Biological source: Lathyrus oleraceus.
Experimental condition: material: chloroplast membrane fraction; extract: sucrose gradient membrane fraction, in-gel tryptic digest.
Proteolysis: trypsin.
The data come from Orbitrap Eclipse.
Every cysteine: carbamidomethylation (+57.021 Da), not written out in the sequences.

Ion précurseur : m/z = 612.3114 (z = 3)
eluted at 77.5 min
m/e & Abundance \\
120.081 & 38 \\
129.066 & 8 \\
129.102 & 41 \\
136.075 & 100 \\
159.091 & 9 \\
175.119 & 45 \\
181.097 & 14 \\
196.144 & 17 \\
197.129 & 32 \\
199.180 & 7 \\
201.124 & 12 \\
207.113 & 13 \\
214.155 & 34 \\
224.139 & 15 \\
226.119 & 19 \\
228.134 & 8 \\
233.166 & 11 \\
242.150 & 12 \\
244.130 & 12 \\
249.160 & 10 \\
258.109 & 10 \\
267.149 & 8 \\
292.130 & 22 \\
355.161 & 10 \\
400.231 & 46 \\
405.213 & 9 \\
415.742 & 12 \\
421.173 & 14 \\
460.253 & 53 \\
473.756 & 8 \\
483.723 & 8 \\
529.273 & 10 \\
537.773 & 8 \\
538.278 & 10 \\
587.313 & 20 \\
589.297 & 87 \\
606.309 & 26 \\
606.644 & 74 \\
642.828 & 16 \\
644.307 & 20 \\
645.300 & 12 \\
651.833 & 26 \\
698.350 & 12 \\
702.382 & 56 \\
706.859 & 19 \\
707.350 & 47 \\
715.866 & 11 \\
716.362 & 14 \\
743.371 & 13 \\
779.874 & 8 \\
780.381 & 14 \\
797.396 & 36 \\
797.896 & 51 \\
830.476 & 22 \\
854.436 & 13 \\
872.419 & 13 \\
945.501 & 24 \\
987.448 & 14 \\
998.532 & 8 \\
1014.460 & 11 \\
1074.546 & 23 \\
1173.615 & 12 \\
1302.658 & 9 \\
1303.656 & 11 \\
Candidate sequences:
1) QLYQEVEDKIEGIDR | 99%
Mods: none
Molecular formula: C79H127N21O29
Explained intensity: 71%
Bonds covered: 11 of 14
Neutral mass: 1833.912 Da
Fragment annotation:
136.08 → immonium Y
175.12 → y1
214.16 → a2
224.14 → b2-H2O
242.15 → b2
244.13 → internal DK
258.11 → internal QE
292.13 → internal YQ
405.21 → b3
415.74 → y7^2+
421.17 → internal YQE
460.25 → y4
537.77 → y9^2+
538.28 → y9^2+ iso1
587.31 → y10^2+
589.30 → y5
606.31 → p-H2O^3+
606.64 → p-NH3^3+
642.83 → y11-H2O^2+
644.31 → b5-H2O
651.83 → y11^2+
702.38 → y6
706.86 → y12-H2O^2+
707.35 → y12-NH3^2+
715.87 → y12^2+
716.36 → y12^2+ iso1
743.37 → b6-H2O
797.40 → y13^2+
797.90 → y13^2+ iso1
830.48 → y7
872.42 → b7-H2O
945.50 → y8
987.45 → b8-H2O
1074.55 → y9
1173.62 → y10
1302.66 → y11
1303.66 → y11 iso1